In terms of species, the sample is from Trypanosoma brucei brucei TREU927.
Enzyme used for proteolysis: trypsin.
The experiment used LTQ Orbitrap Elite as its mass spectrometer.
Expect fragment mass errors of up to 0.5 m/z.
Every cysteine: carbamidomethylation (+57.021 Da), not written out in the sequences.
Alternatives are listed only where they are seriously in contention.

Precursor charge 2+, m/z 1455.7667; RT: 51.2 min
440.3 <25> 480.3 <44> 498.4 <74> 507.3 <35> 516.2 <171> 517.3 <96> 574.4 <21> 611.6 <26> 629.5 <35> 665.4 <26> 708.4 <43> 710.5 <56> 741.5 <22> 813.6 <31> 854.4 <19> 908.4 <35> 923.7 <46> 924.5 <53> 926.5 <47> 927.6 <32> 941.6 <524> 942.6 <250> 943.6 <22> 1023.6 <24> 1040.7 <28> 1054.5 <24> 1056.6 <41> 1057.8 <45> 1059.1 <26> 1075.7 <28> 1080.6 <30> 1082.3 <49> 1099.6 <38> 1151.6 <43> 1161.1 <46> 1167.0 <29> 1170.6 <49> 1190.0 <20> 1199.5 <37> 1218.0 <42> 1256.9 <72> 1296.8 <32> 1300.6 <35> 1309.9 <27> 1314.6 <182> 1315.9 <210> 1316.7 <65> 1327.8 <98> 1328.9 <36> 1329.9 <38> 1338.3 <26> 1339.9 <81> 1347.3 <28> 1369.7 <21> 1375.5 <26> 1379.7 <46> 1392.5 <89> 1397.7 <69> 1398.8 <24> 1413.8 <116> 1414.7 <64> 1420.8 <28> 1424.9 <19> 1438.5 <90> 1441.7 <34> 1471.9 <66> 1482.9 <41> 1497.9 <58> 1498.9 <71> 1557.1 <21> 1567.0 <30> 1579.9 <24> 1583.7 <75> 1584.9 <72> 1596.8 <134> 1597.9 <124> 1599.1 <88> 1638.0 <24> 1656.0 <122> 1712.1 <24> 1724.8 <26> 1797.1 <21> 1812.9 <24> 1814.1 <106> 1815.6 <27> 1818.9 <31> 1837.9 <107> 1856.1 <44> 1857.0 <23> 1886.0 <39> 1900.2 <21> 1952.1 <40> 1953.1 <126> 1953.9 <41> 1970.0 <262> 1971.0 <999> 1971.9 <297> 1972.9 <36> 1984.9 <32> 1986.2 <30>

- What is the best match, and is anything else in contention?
  #1 AFQLLHSETATDVGIASIDPSKLPGQSK: secure, 99%

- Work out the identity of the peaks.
  498.4 -> y5-H2O; 516.2 -> y5; 629.5 -> y6; 710.5 -> b6; 908.4 -> b8-H2O; 924.5 -> y9-NH3; 926.5 -> b8; 927.6 -> b8 isotope; 941.6 -> y9; 942.6 -> y9 isotope; 1056.6 -> y10; 1080.6 -> b10-H2O; 1151.6 -> y11-H2O; 1199.5 -> b11; 1296.8 -> b12-H2O; 1314.6 -> b12; 1327.8 -> y13; 1328.9 -> y13 isotope; 1413.8 -> b13; 1414.7 -> b13 isotope; 1497.9 -> y15; 1579.9 -> y16-NH3; 1583.7 -> b15; 1596.8 -> y16; 1597.9 -> y16 isotope; 1638.0 -> b16-NH3; 1724.8 -> b17-NH3; 1812.9 -> y18; 1837.9 -> b18-NH3; 1952.1 -> b19-H2O; 1953.1 -> b19-NH3; 1953.9 -> b19-NH3 isotope; 1970.0 -> b19

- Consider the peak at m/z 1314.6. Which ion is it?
  The ion at m/z 1314.6 is b12, corresponding to the first 12 residues (AFQLLHSETATD), charge 1+.

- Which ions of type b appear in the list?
  b6, b8, b11, b12, b13, b15 and b19.